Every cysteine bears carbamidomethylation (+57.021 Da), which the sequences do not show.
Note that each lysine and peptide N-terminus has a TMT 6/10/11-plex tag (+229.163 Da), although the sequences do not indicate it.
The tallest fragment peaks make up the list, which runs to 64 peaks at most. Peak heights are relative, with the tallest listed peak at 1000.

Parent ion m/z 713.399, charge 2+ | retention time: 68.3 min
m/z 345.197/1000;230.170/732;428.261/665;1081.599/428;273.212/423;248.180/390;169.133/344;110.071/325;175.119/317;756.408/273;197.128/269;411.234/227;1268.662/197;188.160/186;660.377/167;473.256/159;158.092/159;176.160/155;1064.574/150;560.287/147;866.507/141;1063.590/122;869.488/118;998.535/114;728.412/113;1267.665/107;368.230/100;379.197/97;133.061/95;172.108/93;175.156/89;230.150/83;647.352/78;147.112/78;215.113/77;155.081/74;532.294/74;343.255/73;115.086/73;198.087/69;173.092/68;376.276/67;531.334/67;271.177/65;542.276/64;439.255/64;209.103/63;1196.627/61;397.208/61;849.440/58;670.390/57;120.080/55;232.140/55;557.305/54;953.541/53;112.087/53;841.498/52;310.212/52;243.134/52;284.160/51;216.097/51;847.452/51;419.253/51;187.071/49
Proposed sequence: N(deam)QSPVLEPVGR - secure
Modified residues: deamidation on N1 | Formula: C59[13C]4H105N16[15N]O20 | Explained intensity: 64% | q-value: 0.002 | Source protein: Ribosomal protein S6 kinase alpha-3 (RPS6KA3, P51812) | Protein positions: 713-723
Fragment annotation:
y1 175.119
y2 232.140
y4 428.261
y5 557.305
y6 670.390
y8 866.507
y9 953.541
y10 1081.599
b1 345.197
b2 473.256
b3 560.287
b5 756.408
b6 869.488
b7 998.535
y1-NH3 158.092
y2-NH3 215.113
y4-NH3 411.234
y10-H2O 1063.590
y10-NH3 1064.574
b3-H2O 542.276
a3 532.294
a5 728.412
a6 841.498
internal-PV-CO 169.133
internal-PV 197.128
internal-QS-H2O 198.087
internal-QS 216.097
internal-LE 243.134
internal-SPV 284.160
internal-PVL 310.212
internal-PVLE 439.255
R-NH3 immonium 112.087
intact tag 230.170

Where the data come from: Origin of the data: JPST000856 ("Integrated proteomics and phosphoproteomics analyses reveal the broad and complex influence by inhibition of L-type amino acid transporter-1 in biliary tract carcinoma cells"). Biological source: Homo sapiens. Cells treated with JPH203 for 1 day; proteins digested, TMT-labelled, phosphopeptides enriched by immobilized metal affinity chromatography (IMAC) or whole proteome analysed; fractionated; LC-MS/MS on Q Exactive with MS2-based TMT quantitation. Recorded for this sample: strain: KKU-100; material: biliary tract cancer cells; extract: whole proteome. Protease: trypsin. For these measurements the instrument was Q Exactive.